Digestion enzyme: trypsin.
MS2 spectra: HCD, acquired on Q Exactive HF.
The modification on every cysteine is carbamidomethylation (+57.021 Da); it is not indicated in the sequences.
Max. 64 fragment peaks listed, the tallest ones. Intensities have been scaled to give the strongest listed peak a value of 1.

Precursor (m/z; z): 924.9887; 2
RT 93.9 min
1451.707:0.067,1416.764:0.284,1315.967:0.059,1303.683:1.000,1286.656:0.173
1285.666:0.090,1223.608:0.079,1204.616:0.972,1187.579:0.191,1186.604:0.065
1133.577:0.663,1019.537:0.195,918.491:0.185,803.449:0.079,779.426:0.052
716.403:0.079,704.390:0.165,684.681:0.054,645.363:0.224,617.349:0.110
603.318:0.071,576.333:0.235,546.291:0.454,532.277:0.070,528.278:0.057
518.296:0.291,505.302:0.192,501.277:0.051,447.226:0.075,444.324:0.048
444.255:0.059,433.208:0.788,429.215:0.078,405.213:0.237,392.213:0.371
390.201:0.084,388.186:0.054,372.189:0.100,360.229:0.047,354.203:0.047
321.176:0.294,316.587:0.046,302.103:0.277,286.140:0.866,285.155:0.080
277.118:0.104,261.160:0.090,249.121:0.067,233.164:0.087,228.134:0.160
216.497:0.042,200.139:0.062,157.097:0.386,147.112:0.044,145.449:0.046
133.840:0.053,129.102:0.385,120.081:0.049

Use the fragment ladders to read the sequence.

Precursor m/z = 924.9887, charge = 2+, neutral mass = 1847.963 Da.

Start at 19.018 (water plus a proton) and follow the y series from the C-terminus:
y1 147.112: +128.094 = K
y3 321.176: +174.064 = possibly S + S
y4 392.213: +71.037 = A
y5 505.302: +113.089 = L/I
y6 576.333: +71.031 = A
y7 704.390: +128.057 = Q
y9 918.491: +214.101 = a gap consistent with D + V
y10 1019.537: +101.046 = T
y11 1133.577: +114.040 = N
y12 1204.616: +71.039 = A
y13 1303.683: +99.067 = V
y14 1416.764: +113.081 = L/I
From the last y ion to the whole peptide (MH+): 432.21 = residues not identified by this step

With a proton (1.007) as the starting point, the b ladder from the N-terminus reads:
b? 157.097: +156.090 = a gap consistent with R, or G + V
b? 286.140: +129.043 = E
b? 433.208: +147.068 = F
b? 546.291: +113.083 = L/I
b? 645.363: +99.072 = V
b? 716.403: +71.040 = A

These singly charged ions give only part of the sequence: (156.090 Da)EFLVANT(214.101 Da)QALA(174.064 Da)K. L = Leu or Ile.

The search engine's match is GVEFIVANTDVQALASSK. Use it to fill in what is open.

156.090: GV, 156.090 by calculation
214.101: DV, 214.095 by calculation
174.064: SS, 174.064 by calculation
The whole peptide comes to 1847.963 Da, against 1847.963 measured.

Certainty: 99%
Fragment assignments: 147.112 = y(1); 321.176 = y(3); 392.213 = y(4); 505.302 = y(5); 576.333 = y(6); 704.390 = y(7); 918.491 = y(9); 1019.537 = y(10); 1133.577 = y(11); 1204.616 = y(12); 1303.683 = y(13); 1416.764 = y(14); 157.097 = b(2); 286.140 = b(3); 433.208 = b(4); 546.291 = b(5); 645.363 = b(6); 716.403 = b(7); 1186.604 = y(12)-H2O; 1187.579 = y(12)-NH3; 1285.666 = y(13)-H2O; 1286.656 = y(13)-NH3; 528.278 = b(5)-H2O; 129.102 = a(2); 405.213 = a(4); 518.296 = a(5); 200.139 = int. VQ-CO; 228.134 = int. VQ; 233.164 = int. FI-CO; 249.121 = int. EF-CO; 261.160 = int. FI; 277.118 = int. EF; 285.155 = int. VAN; 360.229 = int. FIV; 372.189 = int. EFI-H2O; 390.201 = int. EFI; 120.081 = imm(F)